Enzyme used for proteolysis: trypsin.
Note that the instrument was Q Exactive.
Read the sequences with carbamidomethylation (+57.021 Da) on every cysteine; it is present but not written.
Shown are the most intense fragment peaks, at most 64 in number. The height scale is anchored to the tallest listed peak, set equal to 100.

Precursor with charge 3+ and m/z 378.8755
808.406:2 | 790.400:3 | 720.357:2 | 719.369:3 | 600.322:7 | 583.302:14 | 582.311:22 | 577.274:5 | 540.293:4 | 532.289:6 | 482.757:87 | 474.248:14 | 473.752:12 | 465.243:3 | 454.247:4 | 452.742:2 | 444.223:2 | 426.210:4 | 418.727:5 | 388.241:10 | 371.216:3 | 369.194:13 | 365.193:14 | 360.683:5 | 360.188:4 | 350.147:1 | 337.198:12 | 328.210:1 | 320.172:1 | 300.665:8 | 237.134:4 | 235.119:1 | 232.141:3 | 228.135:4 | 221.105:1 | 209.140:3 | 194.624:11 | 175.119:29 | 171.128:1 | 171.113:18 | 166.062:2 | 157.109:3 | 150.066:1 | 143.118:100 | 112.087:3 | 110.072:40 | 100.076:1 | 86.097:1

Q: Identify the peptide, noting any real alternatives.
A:
1. AVGAVHPDGRR (99%)

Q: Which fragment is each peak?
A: imm(H) = 110.072, imm(R-NH3) = 112.087, a2+ = 143.118, y1-H2O+ = 157.109, b2+ = 171.113, y1+ = 175.119, y3++ = 194.624, internal VH-CO = 209.140, b3+ = 228.135, internal HP = 235.119, internal VH = 237.134, y5++ = 300.665, internal HPD = 350.147, y6-H2O++ = 360.188, y6-NH3++ = 360.683, internal GAVH = 365.193, y6++ = 369.194, y3-NH3+ = 371.216, y3+ = 388.241, y7++ = 418.727, internal PDGR = 426.210, y8++ = 454.247, y9-H2O++ = 473.752, y9-NH3++ = 474.248, y9++ = 482.757, y10++ = 532.289, y5-H2O+ = 582.311, y5+ = 600.322, y6-H2O+ = 719.369, y6-NH3+ = 720.357

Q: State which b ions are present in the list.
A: b2 and b3.

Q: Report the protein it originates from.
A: Serine/threonine protein phosphatase (FRAAL0280, Q0RTY8), residues 243 to 253.

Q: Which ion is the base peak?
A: Ion a2+ is the peak at m/z 143.118: the first 2 residues (AV), charge 1+, minus CO.

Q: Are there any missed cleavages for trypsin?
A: 1: after R10.